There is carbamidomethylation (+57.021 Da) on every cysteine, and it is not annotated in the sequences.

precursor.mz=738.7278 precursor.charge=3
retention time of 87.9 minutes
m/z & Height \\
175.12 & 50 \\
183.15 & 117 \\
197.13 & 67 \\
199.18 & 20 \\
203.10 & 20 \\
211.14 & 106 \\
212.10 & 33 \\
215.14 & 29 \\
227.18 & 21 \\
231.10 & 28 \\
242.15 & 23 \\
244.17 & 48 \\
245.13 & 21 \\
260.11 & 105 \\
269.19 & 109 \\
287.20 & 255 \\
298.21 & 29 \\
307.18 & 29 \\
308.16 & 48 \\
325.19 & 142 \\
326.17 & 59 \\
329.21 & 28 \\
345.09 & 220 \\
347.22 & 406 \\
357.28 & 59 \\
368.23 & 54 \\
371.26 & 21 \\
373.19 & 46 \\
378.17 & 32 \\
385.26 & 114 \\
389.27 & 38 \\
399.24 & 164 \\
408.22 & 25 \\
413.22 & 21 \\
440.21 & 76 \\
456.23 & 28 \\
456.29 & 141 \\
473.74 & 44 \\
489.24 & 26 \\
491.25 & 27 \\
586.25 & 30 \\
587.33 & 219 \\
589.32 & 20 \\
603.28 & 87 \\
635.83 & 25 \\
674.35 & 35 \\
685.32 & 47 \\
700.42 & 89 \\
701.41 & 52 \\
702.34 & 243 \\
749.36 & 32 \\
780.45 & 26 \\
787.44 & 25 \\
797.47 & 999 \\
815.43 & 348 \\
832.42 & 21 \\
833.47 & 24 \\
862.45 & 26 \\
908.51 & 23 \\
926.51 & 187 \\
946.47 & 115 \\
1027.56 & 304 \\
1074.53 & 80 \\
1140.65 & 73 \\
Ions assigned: {"175.12": "y1 +R", "385.26": "y3 +PI", "456.29": "y4 +A", "587.33": "y5 +M", "700.42": "y6 +L", "797.47": "y7 +P", "399.24": "y7++", "926.51": "y8 +E", "1027.56": "y9 +T", "1140.65": "y10 +L", "212.10": "b2 +NP", "325.19": "b3 +I", "440.21": "b4 +D", "603.28": "b5 +Y", "702.34": "b6 +V", "815.43": "b7 +L", "946.47": "b8 +M", "1074.53": "b9 +Q", "368.23": "y3-NH3", "780.45": "y7-NH3", "908.51": "y8-H2O", "307.18": "b3-H2O", "308.16": "b3-NH3", "586.25": "b5-NH3", "685.32": "b6-NH3", "674.35": "a6", "787.44": "a7", "183.15": "internal PI-CO", "197.13": "internal LT-H2O", "203.10": "internal TE-CO", "211.14": "internal PI", "215.14": "internal LT", "231.10": "internal TE", "242.15": "internal QL", "245.13": "internal LM", "260.11": "internal MQ", "326.17": "internal PID", "373.19": "internal LMQ", "378.17": "internal DYV", "413.22": "internal PLMA", "489.24": "internal PIDY", "491.25": "internal IDYV"}
Best match: NPIDYVLMQLTEPLMAPIR
Est. probability: 99%
Runners-up: none close
Molecular formula: C100H164N24O28S2 | Calculated monoisotopic mass: 2213.1588 Da | Precursor error: +1.2 ppm | Explained intensity: 74% | Species: Photorhabdus laumondii | Residues the ladder does not order: N1-P2, P17-I18

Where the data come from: This sample is of Photorhabdus laumondii origin. Digested with trypsin. The instrument in this experiment was Q Exactive.